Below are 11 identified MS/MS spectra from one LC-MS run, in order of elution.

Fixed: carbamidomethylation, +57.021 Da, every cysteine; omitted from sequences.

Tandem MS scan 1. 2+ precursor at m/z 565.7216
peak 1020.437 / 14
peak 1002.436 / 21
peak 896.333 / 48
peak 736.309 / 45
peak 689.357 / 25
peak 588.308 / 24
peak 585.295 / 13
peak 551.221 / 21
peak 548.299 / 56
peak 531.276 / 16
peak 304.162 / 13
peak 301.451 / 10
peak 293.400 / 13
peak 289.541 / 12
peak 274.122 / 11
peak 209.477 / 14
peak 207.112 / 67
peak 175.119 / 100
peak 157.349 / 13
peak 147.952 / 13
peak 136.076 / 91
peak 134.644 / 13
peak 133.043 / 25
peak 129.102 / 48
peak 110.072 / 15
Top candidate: AYCGQCSER
Confidence: secure, 99%
Other candidates: none
Precursor error: +0.5 ppm; Share of listed intensity explained: 55%; Backbone bonds with an ion: 5 of 8; Organism: Homo sapiens; Neutral mass: 1129.429 Da
Fragment ions:
* 133.04 = imm C(cam)
* 136.08 = imm Y
* 175.12 = y1+
* 207.11 = a2+
* 304.16 = y2+
* 551.22 = y4+
* 736.31 = y6+
* 896.33 = y7+

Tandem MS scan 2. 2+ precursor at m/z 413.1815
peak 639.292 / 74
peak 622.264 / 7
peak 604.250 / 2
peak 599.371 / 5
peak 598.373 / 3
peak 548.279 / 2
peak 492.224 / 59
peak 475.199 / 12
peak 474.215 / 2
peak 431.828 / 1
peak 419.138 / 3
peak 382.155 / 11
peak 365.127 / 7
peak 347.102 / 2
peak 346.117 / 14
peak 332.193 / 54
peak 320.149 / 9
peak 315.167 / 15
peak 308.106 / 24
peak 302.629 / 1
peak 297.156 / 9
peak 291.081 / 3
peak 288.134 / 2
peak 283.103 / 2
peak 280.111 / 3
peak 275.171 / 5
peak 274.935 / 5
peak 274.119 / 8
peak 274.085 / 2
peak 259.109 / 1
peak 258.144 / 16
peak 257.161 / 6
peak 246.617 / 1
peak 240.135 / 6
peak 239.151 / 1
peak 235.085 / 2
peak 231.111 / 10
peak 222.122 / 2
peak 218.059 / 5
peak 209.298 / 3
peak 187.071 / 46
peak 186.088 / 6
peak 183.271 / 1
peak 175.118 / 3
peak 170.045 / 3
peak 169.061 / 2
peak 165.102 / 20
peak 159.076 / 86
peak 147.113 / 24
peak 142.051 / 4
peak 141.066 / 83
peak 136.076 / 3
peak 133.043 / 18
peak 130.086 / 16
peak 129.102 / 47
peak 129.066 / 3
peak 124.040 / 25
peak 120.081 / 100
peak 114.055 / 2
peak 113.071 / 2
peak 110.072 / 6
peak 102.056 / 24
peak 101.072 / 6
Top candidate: GEFCGQK
Confidence: secure, 99%
Other candidates: none
Precursor error: -0.3 ppm; Share of listed intensity explained: 74%; Backbone bonds with an ion: 5 of 6; Organism: Homo sapiens; Neutral mass: 824.348 Da
Fragment ions:
* 101.07 = imm Q
* 102.06 = imm E
* 120.08 = imm F
* 129.10 = y1-H2O+
* 130.09 = y1-NH3+
* 133.04 = imm C(cam)
* 147.11 = y1+
* 159.08 = a2+
* 169.06 = b2-H2O+
* 186.09 = int GQ
* 187.07 = b2+
* 218.06 = int CG
* 246.62 = y4++
* 257.16 = y2-H2O+
* 258.14 = y2-NH3+
* 275.17 = y2+
* 280.11 = int FC-CO
* 308.11 = int FC
* 315.17 = y3-NH3+
* 320.15 = y5++
* 332.19 = y3+
* 346.12 = int CGQ
* 365.13 = int FCG
* 474.22 = y4-H2O+
* 475.20 = y4-NH3+
* 492.22 = y4+
* 622.26 = y5-NH3+
* 639.29 = y5+

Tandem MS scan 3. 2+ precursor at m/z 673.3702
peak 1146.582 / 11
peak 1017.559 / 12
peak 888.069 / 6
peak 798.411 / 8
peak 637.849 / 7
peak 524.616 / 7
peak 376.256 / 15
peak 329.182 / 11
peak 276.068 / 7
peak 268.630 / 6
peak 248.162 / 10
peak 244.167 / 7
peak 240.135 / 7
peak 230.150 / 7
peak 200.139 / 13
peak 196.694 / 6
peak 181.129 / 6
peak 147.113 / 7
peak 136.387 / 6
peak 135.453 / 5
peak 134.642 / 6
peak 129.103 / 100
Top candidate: AKEAQDDLVKTK
Confidence: secure, 99%
Other candidates: none
Precursor error: +0.7 ppm; Share of listed intensity explained: 71%; Backbone bonds with an ion: 6 of 11; Organism: Homo sapiens; Neutral mass: 1344.726 Da
Fragment ions:
* 129.10 = y1-H2O+
* 147.11 = y1+
* 200.14 = b2+
* 230.15 = y2-H2O+
* 248.16 = y2+
* 329.18 = b3+
* 376.26 = y3+
* 637.85 = y11++
* 1017.56 = y9+
* 1146.58 = y10+

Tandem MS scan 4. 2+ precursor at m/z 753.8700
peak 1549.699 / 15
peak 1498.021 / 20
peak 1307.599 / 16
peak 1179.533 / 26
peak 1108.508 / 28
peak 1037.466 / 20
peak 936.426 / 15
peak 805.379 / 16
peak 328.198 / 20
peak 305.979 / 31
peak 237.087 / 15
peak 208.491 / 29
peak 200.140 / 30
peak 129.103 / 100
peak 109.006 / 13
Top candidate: AKQAATMSEVEWR
Confidence: secure, 99%
Other candidates: none
Precursor error: -2.8 ppm; Share of listed intensity explained: 43%; Backbone bonds with an ion: 6 of 12; Organism: Homo sapiens; Neutral mass: 1505.725 Da
Fragment ions:
* 200.14 = b2+
* 328.20 = b3+
* 805.38 = y6+
* 936.43 = y7+
* 1037.47 = y8+
* 1108.51 = y9+
* 1179.53 = y10+
* 1307.60 = y11+

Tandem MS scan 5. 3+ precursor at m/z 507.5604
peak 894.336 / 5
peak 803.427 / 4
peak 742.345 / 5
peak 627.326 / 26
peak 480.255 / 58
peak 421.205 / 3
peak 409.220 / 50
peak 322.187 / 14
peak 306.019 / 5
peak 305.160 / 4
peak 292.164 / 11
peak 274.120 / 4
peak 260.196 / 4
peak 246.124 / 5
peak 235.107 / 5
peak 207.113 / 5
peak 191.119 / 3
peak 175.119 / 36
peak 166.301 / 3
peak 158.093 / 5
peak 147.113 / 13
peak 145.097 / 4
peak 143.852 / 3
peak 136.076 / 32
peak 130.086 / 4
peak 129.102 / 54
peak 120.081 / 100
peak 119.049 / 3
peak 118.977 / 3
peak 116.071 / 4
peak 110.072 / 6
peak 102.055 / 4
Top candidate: YKEENDDFASFR
Confidence: secure, 98%
Other candidates: none
Precursor error: +0.9 ppm; Share of listed intensity explained: 75%; Backbone bonds with an ion: 8 of 11; Organism: Homo sapiens; Neutral mass: 1519.659 Da
Fragment ions:
* 102.06 = imm E
* 120.08 = imm F
* 136.08 = imm Y
* 158.09 = y1-NH3+
* 175.12 = y1+
* 207.11 = int SF-CO
* 235.11 = int SF
* 292.16 = b2+
* 305.16 = y2-NH3+
* 322.19 = y2+
* 409.22 = y3+
* 421.21 = b3+
* 480.26 = y4+
* 627.33 = y5+
* 742.35 = y6+
* 894.34 = b7+

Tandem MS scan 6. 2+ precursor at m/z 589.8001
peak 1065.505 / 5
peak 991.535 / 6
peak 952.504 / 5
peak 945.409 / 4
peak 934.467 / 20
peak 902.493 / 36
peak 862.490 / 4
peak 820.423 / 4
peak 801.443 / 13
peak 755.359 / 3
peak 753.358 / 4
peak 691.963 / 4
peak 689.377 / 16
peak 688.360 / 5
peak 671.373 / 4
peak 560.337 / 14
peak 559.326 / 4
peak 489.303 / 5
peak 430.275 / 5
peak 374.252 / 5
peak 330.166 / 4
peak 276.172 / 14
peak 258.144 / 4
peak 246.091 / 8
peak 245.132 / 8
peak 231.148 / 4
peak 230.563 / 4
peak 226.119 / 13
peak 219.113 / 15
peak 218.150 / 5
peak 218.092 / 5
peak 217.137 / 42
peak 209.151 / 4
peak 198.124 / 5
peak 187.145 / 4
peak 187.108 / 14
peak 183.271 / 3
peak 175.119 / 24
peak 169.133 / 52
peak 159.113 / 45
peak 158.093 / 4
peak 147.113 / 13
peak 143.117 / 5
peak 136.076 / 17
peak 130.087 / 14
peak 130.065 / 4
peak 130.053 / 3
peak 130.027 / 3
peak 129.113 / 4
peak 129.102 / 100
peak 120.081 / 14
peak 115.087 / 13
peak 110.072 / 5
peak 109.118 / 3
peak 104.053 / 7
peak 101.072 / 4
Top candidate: IMNMEAGTLAK
Confidence: secure, 99%
Other candidates: none
Precursor error: +1.8 ppm; Share of listed intensity explained: 39%; Backbone bonds with an ion: 8 of 10; Organism: Homo sapiens; Neutral mass: 1177.586 Da
Fragment ions:
* 104.05 = imm M
* 129.10 = y1-H2O+
* 130.09 = y1-NH3+
* 147.11 = y1+
* 217.14 = a2+
* 218.15 = y2+
* 245.13 = b2+
* 489.30 = y5+
* 560.34 = y6+
* 671.37 = y7-H2O+
* 689.38 = y7+
* 820.42 = y8+
* 934.47 = y9+
* 1065.51 = y10+

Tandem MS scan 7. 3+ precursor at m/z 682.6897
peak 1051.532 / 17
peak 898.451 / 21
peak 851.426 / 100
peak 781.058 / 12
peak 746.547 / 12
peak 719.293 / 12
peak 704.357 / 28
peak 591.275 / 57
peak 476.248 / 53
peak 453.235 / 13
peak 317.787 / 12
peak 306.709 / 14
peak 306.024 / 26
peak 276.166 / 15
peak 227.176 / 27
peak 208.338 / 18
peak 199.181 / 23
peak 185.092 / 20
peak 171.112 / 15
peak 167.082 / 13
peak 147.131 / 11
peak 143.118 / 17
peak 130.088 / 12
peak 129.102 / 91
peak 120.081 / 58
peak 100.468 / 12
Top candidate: NQKVVEEAPSIFLDAETR
Confidence: probable, 90%
Other candidates: none
Precursor error: +2.1 ppm; Share of listed intensity explained: 54%; Backbone bonds with an ion: 7 of 17; Organism: Homo sapiens; Neutral mass: 2045.047 Da
Fragment ions:
* 120.08 = imm F
* 167.08 = int PS-H2O
* 185.09 = int PS
* 276.17 = y2+
* 476.25 = y4+
* 591.28 = y5+
* 704.36 = y6+
* 851.43 = y7+
* 898.45 = b8+
* 1051.53 = y9+

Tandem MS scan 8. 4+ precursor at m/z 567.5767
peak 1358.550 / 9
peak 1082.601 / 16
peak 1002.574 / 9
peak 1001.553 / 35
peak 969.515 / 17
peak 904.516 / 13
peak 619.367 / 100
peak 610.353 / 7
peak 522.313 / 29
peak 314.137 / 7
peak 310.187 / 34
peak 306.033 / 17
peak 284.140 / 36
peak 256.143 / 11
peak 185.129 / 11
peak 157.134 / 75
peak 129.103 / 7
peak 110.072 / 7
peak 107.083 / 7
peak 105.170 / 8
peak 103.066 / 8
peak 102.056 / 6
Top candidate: AIGSQIRDQLALPWVPPHLR
Confidence: probable, 90%
Other candidates: none
Precursor error: +3.5 ppm; Share of listed intensity explained: 81%; Backbone bonds with an ion: 7 of 19; Organism: Homo sapiens; Neutral mass: 2266.278 Da
Fragment ions:
* 110.07 = imm H
* 157.13 = a2+
* 185.13 = b2+
* 256.14 = int PW-CO
* 284.14 = int PW
* 310.19 = y5++
* 522.31 = y4+
* 619.37 = y5+
* 904.52 = y7+
* 969.52 = b9+
* 1001.55 = y8+
* 1082.60 = b10+

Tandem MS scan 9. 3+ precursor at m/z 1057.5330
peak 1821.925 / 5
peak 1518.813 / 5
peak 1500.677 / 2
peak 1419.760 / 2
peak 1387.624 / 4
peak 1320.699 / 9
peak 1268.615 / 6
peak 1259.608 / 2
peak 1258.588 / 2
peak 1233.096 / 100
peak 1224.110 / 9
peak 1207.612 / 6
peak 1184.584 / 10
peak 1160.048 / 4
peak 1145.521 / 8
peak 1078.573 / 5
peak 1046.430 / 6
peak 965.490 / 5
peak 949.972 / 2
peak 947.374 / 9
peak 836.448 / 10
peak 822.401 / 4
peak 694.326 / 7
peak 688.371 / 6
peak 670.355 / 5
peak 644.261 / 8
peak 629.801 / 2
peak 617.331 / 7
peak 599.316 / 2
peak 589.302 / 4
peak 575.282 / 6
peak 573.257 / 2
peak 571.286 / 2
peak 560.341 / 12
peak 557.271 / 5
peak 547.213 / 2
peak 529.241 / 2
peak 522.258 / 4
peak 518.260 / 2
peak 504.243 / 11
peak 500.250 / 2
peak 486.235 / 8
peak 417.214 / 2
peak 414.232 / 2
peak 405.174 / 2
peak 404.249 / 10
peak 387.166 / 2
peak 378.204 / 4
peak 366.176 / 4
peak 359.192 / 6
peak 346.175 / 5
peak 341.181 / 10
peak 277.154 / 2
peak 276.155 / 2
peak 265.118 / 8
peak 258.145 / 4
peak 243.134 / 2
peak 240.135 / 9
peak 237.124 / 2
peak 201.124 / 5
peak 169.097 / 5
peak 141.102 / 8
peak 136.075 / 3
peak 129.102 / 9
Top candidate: GTVTYIAPPGNYDTSDVVLELEFEGVKEK
Confidence: secure, 99%
Other candidates: none
Precursor error: +2.0 ppm; Share of listed intensity explained: 77%; Backbone bonds with an ion: 17 of 28; Organism: Homo sapiens; Neutral mass: 3169.577 Da
Fragment ions:
* 129.10 = y1-H2O+
* 136.08 = imm Y
* 141.10 = int AP-CO
* 169.10 = int AP
* 201.12 = int TV
* 237.12 = int TY-CO
* 240.14 = b3-H2O+
* 243.13 = int LE
* 258.15 = b3+
* 265.12 = int TY
* 276.16 = y2+
* 277.15 = int YI
* 341.18 = b4-H2O+
* 359.19 = b4+
* 366.18 = int PPGN
* 378.20 = int TYI
* 404.25 = y3+
* 414.23 = int EGVK
* 504.24 = b5-H2O+
* 522.26 = b5+
* 529.24 = int PPGNY
* 547.21 = int PGNYD
* 560.34 = y5+
* 617.33 = b6-H2O+
* 644.26 = int PPGNYD
* 688.37 = b7-H2O+
* 836.45 = y7+
* 965.49 = y8+
* 1078.57 = y9+
* 1184.58 = y21++
* 1207.61 = y10+
* 1224.11 = y22-H2O++
* 1233.10 = y22++
* 1259.61 = y23-H2O++
* 1268.62 = y23++
* 1320.70 = y11+
* 1419.76 = y12+
* 1518.81 = y13+
* 1821.93 = y16+

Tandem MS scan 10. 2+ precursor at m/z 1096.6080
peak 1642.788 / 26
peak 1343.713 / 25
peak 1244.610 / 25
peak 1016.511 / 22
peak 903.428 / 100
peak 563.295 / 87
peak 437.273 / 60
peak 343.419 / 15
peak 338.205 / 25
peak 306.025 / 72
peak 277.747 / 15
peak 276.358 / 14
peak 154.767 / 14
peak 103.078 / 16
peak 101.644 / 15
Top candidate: (-17.03)-QLIVLGNKVDLLPQDAPGYR
Confidence: probable, 90%
Other candidates: none
Precursor error: +0.6 ppm; Share of listed intensity explained: 60%; Backbone bonds with an ion: 6 of 19; Organism: Homo sapiens; Neutral mass: 2191.201 Da
Fragment ions:
* 338.21 = b3+
* 437.27 = b4+
* 563.30 = y5+
* 903.43 = y8+
* 1016.51 = y9+
* 1244.61 = y11+

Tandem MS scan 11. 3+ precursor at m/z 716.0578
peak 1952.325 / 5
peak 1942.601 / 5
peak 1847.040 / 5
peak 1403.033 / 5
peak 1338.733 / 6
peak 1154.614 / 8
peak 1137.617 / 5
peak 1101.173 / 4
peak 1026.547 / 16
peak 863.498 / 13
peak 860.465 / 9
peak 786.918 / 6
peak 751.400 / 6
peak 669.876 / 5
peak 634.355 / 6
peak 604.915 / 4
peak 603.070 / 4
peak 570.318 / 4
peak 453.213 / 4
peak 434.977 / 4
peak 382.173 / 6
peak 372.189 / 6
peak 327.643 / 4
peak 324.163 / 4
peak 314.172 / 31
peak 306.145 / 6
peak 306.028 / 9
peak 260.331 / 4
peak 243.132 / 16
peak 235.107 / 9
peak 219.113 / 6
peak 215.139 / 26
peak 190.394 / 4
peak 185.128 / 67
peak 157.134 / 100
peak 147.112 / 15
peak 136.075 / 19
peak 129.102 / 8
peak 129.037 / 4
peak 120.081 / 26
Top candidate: ALEIFAYALQYFKEQALK
Confidence: secure, 99%
Other candidates: none
Precursor error: +0.3 ppm; Share of listed intensity explained: 85%; Backbone bonds with an ion: 11 of 17; Organism: Homo sapiens; Neutral mass: 2145.152 Da
Fragment ions:
* 120.08 = imm F
* 129.10 = y1-H2O+
* 136.08 = imm Y
* 147.11 = y1+
* 157.13 = a2+
* 185.13 = b2+
* 215.14 = int LE-CO
* 219.11 = int FA
* 235.11 = int AY
* 243.13 = int LE
* 306.15 = int AYA
* 314.17 = b3+
* 382.17 = int FAY
* 453.21 = int FAYA
* 570.32 = y5-H2O+
* 634.36 = y10++
* 669.88 = y11++
* 751.40 = y12++
* 786.92 = y13++
* 860.47 = y14++
* 863.50 = y7+
* 1026.55 = y8+
* 1154.61 = y9+
* 1338.73 = y11+

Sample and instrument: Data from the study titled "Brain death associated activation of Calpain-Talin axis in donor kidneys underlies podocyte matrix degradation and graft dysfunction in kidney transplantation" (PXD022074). This one is from Homo sapiens. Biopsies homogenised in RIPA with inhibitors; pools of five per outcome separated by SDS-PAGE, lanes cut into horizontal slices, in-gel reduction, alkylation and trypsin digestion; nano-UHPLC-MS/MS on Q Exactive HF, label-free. The sample: run type: fraction series; material: kidney cortex biopsy, pooled; fraction: gel slice 10. The sample was digested using trypsin. Spectrometer: Q Exactive HF.